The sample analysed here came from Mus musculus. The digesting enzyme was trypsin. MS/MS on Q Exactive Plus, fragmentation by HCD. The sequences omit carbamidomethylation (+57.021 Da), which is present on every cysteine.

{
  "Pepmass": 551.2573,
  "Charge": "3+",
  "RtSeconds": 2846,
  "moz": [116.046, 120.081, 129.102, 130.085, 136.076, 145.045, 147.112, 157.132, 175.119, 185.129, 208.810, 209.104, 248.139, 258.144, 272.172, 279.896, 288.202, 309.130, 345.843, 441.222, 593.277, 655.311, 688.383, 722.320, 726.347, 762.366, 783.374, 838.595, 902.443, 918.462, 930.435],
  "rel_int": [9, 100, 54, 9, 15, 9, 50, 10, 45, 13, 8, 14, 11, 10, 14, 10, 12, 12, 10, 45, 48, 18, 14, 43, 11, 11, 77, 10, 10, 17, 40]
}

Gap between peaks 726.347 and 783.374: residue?
The two peaks differ by 57.027; this matches glycine (G), residue mass 57.021.

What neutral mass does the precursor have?
Result 1650.750 Da; calc: (m/z − 1.00728) × 3.

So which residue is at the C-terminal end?
It is arginine (R).

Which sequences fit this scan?
HAVGNNEFGAVDHER
ID confidence: 0.99

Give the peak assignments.
120.081 -> Imm-F, 783.374 -> y7, 593.277 -> b6, 175.119 -> y1, 441.222 -> y3, 722.320 -> b7, 930.435 -> y8, 655.311 -> y5, 209.104 -> b2, 726.347 -> y6

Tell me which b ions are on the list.
b2, b6 and b7.

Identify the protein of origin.
[Pyruvate dehydrogenase [acetyl-transferring]]-phosphatase 1, mitochondrial (Pdp1, Q3UV70), residues 485 to 499.

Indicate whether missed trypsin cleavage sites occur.
Zero.

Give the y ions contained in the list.
y1, y3, y5, y6, y7 and y8.